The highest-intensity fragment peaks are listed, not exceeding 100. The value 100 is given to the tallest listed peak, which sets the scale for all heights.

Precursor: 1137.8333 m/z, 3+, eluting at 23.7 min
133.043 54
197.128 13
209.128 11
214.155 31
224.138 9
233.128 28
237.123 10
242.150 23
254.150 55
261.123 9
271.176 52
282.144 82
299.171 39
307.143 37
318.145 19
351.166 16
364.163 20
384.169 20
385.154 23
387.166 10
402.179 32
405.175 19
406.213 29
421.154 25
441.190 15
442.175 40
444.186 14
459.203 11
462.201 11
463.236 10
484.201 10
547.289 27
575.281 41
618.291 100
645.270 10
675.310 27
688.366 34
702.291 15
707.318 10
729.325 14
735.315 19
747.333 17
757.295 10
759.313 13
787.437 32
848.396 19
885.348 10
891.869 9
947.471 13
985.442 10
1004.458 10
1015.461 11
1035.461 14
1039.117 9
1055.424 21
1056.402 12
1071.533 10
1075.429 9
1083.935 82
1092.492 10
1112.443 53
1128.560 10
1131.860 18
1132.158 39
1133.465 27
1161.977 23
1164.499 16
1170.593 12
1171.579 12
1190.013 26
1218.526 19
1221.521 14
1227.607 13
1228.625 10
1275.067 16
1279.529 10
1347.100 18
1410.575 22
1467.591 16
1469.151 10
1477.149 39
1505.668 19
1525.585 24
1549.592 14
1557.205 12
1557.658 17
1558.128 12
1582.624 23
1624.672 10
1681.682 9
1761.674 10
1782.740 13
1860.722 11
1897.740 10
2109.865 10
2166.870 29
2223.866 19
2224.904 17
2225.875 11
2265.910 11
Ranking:
- QIC[Carbamidomethyl]PYGSGIIVGPD[Carbamidomethyl]DSAVDMDEC[Carbamidomethyl]KEPDVC[Carbamidomethyl]K, probability 40%
- QIC[Carbamidomethyl]PYGSGIIVGPDD[Carbamidomethyl]SAVDMDEC[Carbamidomethyl]KEPDVC[Carbamidomethyl]K, probability 15%
- [Carbamidomethyl]-QIC[Carbamidomethyl]PYGSGIIVGPDDSAVDMDEC[Carbamidomethyl]KEPDVC[Carbamidomethyl]K, probability 10%
- none of these, probability 35%
Same sequence; the site is what is uncertain.
Peak labels (top candidate):
  133.043 immonium C(cam)
  214.155 a2
  224.138 b2-H2O
  242.150 b2
  254.150 int(VGP)
  261.123 y4^2+
  307.143 y2
  318.145 int(PYG)
  384.169 b3-H2O
  385.154 b3-NH3
  402.179 b3
  405.175 int(PYGS)
  406.213 y3
  421.154 int(C[Carbamidomethyl]PY)
  462.201 int(PYGSG)
  575.281 int(PYGSGI)
  618.291 y5
  645.270 b5-NH3
  702.291 b6-NH3
  729.325 y6-H2O
  747.333 y6
  891.869 y15^2+
  1035.461 y8
  1071.533 b10-H2O
  1075.429 y18-NH3^2+
  1083.935 y18^2+
  1112.443 y19^2+
  1132.158 prec-NH3^3+
  1161.977 y20^2+
  1164.499 y9
  1170.593 b11-H2O
  1171.579 b11-NH3
  1218.526 y21^2+
  1227.607 b12-H2O
  1275.067 y22^2+
  1279.529 y10
  1347.100 y24^2+
  1410.575 y11
  1505.668 y27^2+
  1525.585 y12
  1624.672 y13
  1782.740 y15
  1897.740 y16
  2166.870 y18
  2223.866 y19

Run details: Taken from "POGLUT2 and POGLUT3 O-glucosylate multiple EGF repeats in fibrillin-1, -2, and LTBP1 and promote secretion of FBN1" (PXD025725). Species: Homo sapiens. Sample conditions: strain: HEK293T; material: recombinant protein purified from conditioned medium; genotype: POGLUT2 and POGLUT3 double knockout; protein: FBN1 C-terminal fragment. Cleavage enzyme: trypsin. Tandem mass spectra were obtained on Q Exactive by means of HCD fragmentation.